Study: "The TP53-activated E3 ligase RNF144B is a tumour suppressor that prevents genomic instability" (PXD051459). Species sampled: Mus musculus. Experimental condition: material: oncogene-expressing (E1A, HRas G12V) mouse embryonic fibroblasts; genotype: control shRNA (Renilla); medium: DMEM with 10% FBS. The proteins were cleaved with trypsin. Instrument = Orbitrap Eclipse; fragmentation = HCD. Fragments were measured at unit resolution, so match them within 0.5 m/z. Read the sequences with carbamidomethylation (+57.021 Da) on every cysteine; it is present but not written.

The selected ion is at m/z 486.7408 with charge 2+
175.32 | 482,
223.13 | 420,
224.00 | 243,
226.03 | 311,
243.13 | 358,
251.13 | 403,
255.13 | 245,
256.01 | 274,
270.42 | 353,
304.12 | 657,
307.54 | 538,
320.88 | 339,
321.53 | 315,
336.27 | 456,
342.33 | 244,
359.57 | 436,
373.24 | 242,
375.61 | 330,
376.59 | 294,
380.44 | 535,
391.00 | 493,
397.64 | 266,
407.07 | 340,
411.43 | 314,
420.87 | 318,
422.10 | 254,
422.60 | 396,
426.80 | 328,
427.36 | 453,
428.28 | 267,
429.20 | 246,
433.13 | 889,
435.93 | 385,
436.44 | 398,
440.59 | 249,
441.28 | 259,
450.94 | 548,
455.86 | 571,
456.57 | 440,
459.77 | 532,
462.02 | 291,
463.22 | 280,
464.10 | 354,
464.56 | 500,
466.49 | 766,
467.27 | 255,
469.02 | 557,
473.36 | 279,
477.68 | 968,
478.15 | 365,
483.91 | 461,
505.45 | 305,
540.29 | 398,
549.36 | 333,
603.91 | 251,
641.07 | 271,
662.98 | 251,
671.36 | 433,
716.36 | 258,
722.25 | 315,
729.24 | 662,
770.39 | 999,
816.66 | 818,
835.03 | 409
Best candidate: TTETHVER, probability 95%
Chemical formula: C39H65N13O16
Precursor error: -0.2 ppm
Backbone bonds with an ion: 3 of 7
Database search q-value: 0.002
From protein: Tyrosine-protein phosphatase non-receptor type 23 (Ptpn23, Q6PB44)
Neutral mass: 971.467 Da
Residues the ladder does not order: E3-T4, H5-R8
Fragment matches:
304.12  y2+ or a3+
433.13  b4+
436.44  y7++
477.68  precursor-H2O++
540.29  y4+
770.39  y6+